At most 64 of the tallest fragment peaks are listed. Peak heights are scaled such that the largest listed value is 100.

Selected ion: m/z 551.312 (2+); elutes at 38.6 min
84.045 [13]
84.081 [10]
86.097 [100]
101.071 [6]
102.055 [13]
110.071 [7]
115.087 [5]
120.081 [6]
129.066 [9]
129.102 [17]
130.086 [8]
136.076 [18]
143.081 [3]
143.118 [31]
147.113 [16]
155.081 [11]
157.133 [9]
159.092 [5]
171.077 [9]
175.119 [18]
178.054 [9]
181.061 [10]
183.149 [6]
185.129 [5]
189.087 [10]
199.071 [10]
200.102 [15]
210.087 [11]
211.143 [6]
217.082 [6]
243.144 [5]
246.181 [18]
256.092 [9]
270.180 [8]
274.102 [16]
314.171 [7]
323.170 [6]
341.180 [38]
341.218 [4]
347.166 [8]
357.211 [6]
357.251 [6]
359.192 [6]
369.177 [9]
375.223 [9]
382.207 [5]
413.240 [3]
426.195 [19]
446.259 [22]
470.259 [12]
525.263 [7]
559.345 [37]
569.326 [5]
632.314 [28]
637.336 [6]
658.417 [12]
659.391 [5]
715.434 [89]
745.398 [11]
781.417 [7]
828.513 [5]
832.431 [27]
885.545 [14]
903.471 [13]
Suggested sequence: ESGIGVIAEVK - confident
Modifications: none | Calculated monoisotopic mass: 1100.6077 Da | Matched intensity: 58% | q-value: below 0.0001 | From protein: Indole-3-glycerol phosphate synthase (trpC, A0A9R0NUH2)
Fragment matches:
84.045 [13] imm. E-H2O
84.081 [10] imm. K-NH3
86.097 [100] imm. L/I
101.071 [6] n/a
102.055 [13] a1
110.071 [7] n/a
115.087 [5] n/a
120.081 [6] n/a
129.066 [9] n/a
129.102 [17] y1-H2O
130.086 [8] y1-NH3
136.076 [18] n/a
143.081 [3] n/a
143.118 [31] n/a
147.113 [16] y1
155.081 [11] n/a
157.133 [9] IA-CO internal
159.092 [5] n/a
171.077 [9] n/a
175.119 [18] n/a
178.054 [9] n/a
181.061 [10] n/a
183.149 [6] n/a
185.129 [5] IA internal
189.087 [10] a2
199.071 [10] b2-H2O
200.102 [15] n/a
210.087 [11] n/a
211.143 [6] n/a
217.082 [6] b2
243.144 [5] n/a
246.181 [18] y2
256.092 [9] b3-H2O
270.180 [8] IGV internal
274.102 [16] b3
314.171 [7] IAE internal
323.170 [6] n/a
341.180 [38] n/a
341.218 [4] GVIA internal
347.166 [8] n/a
357.211 [6] y3-H2O
357.251 [6] n/a
359.192 [6] n/a
369.177 [9] b4-H2O
375.223 [9] y3
382.207 [5] n/a
413.240 [3] VIAE internal
426.195 [19] b5-H2O
446.259 [22] y4
470.259 [12] n/a
525.263 [7] b6-H2O
559.345 [37] y5
569.326 [5] n/a
632.314 [28] n/a
637.336 [6] n/a
658.417 [12] y6
659.391 [5] n/a
715.434 [89] y7
745.398 [11] n/a
781.417 [7] n/a
828.513 [5] y8
832.431 [27] n/a
885.545 [14] y9
903.471 [13] n/a
Likely also present: AGAASLWVGDR, charge 2, m/z 551.79; its peaks: b2 (129.066) | y1 (175.119) | b3 (200.102) | y3 (347.166) | y5 (632.314) | y6 (745.398) | y7 (832.431) | y8 (903.471)

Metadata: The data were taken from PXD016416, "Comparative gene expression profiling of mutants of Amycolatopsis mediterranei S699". The specimen is from Amycolatopsis mediterranei S699. Proteome profiling compares wild type Amycolatopsis mediterranei S699 with the mutant DCO#34, which produces 24-desmethylrifamycin B, at 42 h and 96 h of growth to study how rifamycin and its analog are made. A strain that does not produce the analog serves as negative control. The sample: material: cells. The peptides result from digestion with trypsin. Tandem mass spectra were obtained on Q Exactive.